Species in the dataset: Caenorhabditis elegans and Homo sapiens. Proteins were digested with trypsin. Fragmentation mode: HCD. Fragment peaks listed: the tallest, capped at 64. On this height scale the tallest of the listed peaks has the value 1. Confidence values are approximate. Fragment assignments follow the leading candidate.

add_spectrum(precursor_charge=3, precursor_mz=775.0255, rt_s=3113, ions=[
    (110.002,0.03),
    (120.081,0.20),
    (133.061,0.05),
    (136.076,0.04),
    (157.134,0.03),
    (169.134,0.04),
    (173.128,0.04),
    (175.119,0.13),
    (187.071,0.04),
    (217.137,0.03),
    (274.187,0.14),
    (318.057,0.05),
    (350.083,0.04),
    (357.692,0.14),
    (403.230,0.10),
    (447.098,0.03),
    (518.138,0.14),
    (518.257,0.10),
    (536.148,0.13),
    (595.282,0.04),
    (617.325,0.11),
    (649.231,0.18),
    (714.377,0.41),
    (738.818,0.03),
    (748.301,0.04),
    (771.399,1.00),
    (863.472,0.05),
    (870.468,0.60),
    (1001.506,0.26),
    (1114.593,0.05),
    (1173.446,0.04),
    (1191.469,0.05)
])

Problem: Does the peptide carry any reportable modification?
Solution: Yes, it bears methylthio (MMTS) blocking on C3.

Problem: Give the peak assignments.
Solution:
175.119,y1
187.071,b2
274.187,y2
318.057,b3-H2O
350.083,internal C[+45.9877]EA
357.692,y6 2+
403.230,y3
447.098,b4-H2O
518.138,b5-H2O
518.257,y4
536.148,b5
617.325,y5
649.231,b6
714.377,y6
748.301,b7
771.399,y7
870.468,y8
1001.506,y9
1114.593,y10
1191.469,b12-H2O

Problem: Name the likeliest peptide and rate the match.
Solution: EGC[+45.9877]EAIVDTGTSLMVGPVDEVR
Chance of being right: 0.99

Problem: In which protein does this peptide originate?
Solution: Cathepsin D (CTSD, P07339, Homo sapiens), residues 288 to 309.

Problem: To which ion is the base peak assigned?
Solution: That's y7 at m/z 771.399, in other words the last 7 residues (GPVDEVR), charge 1+.